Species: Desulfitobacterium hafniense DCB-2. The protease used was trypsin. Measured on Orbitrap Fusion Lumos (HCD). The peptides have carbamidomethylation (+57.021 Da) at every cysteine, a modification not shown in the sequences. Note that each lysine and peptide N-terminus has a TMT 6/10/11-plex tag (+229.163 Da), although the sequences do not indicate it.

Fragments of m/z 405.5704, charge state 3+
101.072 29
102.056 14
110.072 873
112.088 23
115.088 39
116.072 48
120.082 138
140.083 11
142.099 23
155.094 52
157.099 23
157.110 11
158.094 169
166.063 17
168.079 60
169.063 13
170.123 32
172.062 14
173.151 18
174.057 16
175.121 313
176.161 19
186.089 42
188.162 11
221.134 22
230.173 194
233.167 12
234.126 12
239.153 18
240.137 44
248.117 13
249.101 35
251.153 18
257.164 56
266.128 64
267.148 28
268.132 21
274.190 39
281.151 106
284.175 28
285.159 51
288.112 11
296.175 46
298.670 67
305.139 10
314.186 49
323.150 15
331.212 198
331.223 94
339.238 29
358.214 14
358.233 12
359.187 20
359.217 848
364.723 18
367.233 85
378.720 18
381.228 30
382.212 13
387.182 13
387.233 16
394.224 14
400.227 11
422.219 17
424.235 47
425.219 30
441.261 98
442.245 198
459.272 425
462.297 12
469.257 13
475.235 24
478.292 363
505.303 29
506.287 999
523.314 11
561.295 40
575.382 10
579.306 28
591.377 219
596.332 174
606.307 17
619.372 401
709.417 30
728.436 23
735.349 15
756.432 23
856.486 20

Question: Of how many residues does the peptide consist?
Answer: 8 amino acid residues.

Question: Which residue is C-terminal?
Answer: That is arginine (R).

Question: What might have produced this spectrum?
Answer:
1. EFLHQGVR	very strong, 99%

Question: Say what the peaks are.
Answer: 101.072 = imm. Q, 102.056 = imm. E, 110.072 = imm. H, 112.088 = imm. R-NH3, 120.082 = imm. F, 157.099 = GV internal, 157.110 = y1-H2O, 158.094 = y1-NH3, 175.121 = y1, 186.089 = QG internal, 230.173 = intact tag, 251.153 = LH internal, 257.164 = y2-NH3, 266.128 = HQ internal, 274.190 = y2, 285.159 = QGV internal, 298.670 = y5²⁺, 314.186 = y3-NH3, 323.150 = HQG internal, 331.212 = y3, 331.223 = a1, 359.217 = b1, 378.720 = b4²⁺, 422.219 = HQGV internal, 441.261 = y4-H2O, 442.245 = y4-NH3, 459.272 = y4, 478.292 = a2, 506.287 = b2, 579.306 = y5-NH3, 591.377 = a3, 596.332 = y5, 619.372 = b3, 709.417 = y6, 728.436 = a4, 756.432 = b4, 856.486 = y7

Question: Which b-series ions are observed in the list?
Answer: b1, b2, b3 and b4.

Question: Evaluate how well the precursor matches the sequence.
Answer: Taking 405.5663 as the calculated m/z, the error equals +10.1 ppm.

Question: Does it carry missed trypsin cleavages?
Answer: Count: 0.

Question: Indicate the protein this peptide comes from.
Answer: Replication restart protein PriA (priA, B8FS82), residues 746 to 753.